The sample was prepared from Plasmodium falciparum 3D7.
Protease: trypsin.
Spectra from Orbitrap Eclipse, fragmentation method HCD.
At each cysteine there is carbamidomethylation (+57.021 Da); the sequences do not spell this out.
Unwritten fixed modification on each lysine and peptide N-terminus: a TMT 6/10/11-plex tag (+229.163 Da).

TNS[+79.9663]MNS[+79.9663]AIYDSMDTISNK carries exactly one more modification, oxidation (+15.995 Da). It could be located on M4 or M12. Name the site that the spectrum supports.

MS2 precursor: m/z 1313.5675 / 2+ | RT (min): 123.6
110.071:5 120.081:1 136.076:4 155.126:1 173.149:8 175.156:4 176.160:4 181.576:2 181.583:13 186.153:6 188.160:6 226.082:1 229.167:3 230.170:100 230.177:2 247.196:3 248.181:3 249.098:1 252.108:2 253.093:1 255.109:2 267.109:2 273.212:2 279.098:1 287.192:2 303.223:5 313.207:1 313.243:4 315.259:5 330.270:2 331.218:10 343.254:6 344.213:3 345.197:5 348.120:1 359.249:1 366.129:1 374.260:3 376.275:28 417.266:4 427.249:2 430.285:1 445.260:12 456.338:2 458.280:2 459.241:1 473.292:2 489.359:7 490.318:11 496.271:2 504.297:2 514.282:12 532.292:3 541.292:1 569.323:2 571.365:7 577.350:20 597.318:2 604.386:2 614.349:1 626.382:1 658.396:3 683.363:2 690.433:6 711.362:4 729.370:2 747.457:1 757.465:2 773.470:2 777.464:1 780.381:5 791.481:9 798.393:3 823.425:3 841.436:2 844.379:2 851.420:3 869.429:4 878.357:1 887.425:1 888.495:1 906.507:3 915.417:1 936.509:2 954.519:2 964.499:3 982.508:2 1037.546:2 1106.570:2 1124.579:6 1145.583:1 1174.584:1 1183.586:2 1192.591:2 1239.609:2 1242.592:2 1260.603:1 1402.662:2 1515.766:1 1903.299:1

Ion evidence (y7 at 1037.546, y8 at 1124.579 and y9 at 1239.609) fits M4, not M12. Result: site M4, TNS[+79.9663]M[+15.9949]NS[+79.9663]AIYDSMDTISNK.

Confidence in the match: 95%
Fragment annotation:
ion	m/z
immonium Y	136.076
intact tag	230.170
a1	303.223
b1	331.218
internal MDT	348.120
y1-NH3	359.249
internal YDS	366.129
y1	376.275
a2	417.266
b2-H2O	427.249
b2	445.260
y2-NH3	473.292
y2	490.318
b3-H3PO4	514.282
y3	577.350
y4	690.433
y5-H2O	773.470
y5	791.481
y6-H2O	888.495
y6	906.507
y7	1037.546
y8-H2O	1106.570
y8	1124.579
y9	1239.609
y10	1402.662
y11	1515.766